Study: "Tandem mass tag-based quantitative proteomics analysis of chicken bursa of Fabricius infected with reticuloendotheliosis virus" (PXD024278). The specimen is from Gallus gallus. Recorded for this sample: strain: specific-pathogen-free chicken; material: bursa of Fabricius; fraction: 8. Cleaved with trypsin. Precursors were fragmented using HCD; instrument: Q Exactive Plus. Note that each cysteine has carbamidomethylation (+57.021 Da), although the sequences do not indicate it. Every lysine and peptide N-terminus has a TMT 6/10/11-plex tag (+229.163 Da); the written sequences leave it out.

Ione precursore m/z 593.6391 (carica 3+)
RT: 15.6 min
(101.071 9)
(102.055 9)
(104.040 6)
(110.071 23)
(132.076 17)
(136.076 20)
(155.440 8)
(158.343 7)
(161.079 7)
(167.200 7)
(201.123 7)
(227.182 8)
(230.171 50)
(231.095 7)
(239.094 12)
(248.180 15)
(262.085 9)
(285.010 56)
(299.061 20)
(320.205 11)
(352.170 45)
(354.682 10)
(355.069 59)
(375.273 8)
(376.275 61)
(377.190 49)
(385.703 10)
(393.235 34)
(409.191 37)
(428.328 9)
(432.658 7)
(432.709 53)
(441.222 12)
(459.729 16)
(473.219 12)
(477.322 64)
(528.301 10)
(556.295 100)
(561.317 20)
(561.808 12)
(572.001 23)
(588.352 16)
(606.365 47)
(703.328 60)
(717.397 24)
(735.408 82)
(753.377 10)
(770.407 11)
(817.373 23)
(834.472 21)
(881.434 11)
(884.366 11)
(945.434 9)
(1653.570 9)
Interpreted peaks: immonium Q at 101.071 | immonium E at 102.055 | immonium Y at 136.076 | cleaved tag at 230.171 | internal ET at 231.095 | internal M[+15.9949]N at 262.085 | y1 at 376.275 | b1 at 393.235 | y2 at 477.322 | a2 at 528.301 | b2 at 556.295 | y3-18 at 588.352 | y3 at 606.365 | b3 at 703.328 | y4-18 at 717.397 | y4 at 735.408 | b4-64 at 753.377 | b4 at 817.373 | y5 at 834.472 | b5-64 at 881.434 | b5 at 945.434
Assignment: YYM[+15.9949]NQVEETK, 0.99
Modifications: oxidation on M3
Chemical formula: C73[13C]8H125N15[15N]2O25S
Theoretical neutral mass: 1777.8962 Da
Matched intensity: 52%
Backbone bonds with an ion: 9 of 9
Species: Gallus gallus
Residues whose order the peaks leave open: none